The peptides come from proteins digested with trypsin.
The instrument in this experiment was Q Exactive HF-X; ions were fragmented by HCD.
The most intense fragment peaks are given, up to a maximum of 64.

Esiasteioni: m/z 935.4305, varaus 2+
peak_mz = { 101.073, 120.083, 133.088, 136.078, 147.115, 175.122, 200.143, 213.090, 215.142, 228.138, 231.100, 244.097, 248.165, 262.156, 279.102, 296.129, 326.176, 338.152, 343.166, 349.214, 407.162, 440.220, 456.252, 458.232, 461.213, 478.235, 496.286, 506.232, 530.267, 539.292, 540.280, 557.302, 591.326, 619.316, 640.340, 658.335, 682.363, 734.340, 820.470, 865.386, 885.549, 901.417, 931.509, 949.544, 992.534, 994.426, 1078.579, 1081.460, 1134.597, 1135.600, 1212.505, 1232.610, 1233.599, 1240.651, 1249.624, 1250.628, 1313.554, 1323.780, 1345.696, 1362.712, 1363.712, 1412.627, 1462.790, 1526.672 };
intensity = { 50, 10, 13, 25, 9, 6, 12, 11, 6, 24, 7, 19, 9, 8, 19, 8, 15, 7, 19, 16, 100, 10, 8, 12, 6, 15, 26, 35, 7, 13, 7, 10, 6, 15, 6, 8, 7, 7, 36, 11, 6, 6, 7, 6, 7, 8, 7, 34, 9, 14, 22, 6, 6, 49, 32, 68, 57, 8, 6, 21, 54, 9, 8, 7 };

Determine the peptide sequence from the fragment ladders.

The uncharged mass of the precursor at m/z 935.4305 (2+) is 1868.846 Da.

The y ladder begins at 19.018 (water plus a proton) and is read from the C-terminus:
y1 175.122: +156.104 = R
y2 262.156: +87.034 = S
y 619.316: +357.160 = an unread stretch
y 734.340: +115.024 = D
y 865.386: +131.046 = M
y 994.426: +129.040 = E
y 1081.460: +87.034 = S
y 1212.505: +131.045 = M
y 1313.554: +101.049 = T
y 1412.627: +99.073 = V
y 1526.672: +114.045 = N
Last y -> MH+ (whole peptide): 343.18 = an unread stretch

Starting from a proton (1.007), the b series reads from the N-terminus:
b2 231.100: +230.093 = a gap, perhaps E + T, or M + V
b4 458.232: +227.132 = a gap, perhaps A + R, or L/I + N, or Q + V
b5 557.302: +99.070 = V

Across the two ladders, b 231.100 to the complement of y 1526.672: 113.09 = L/I

Together the steps give [230.093 Da]LNVTMSEMD[357.160 Da]SR, with each open stretch written as its mass. L is written for L/I.

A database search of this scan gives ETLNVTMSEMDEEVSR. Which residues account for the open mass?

230.093 Da is ET, whose residues add up to 230.090.
357.160 Da is EEV, whose residues add up to 357.154.
Whole peptide: calculated 1868.813 Da, measured 1868.846.

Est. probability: 0.99
Labelled peaks: y1 175.122, b2-H2O 213.090, b2 231.100, y2 262.156, b3-H2O 326.176, b4-H2O 440.220, b4 458.232, b5-H2O 539.292, b5-NH3 540.280, b5 557.302, y5 619.316, b6-H2O 640.340, y6 734.340, y7 865.386, y8 994.426, y9 1081.460, y10 1212.505, y11 1313.554, y12 1412.627, y13 1526.672
Likely also present: YDQVLNGEQPNIFTTK [z=2] - y1 147.115, y2 248.165, b2 279.102, y3 349.214, b3 407.162, y4 496.286, b4 506.232, y7 820.470, y10 1134.597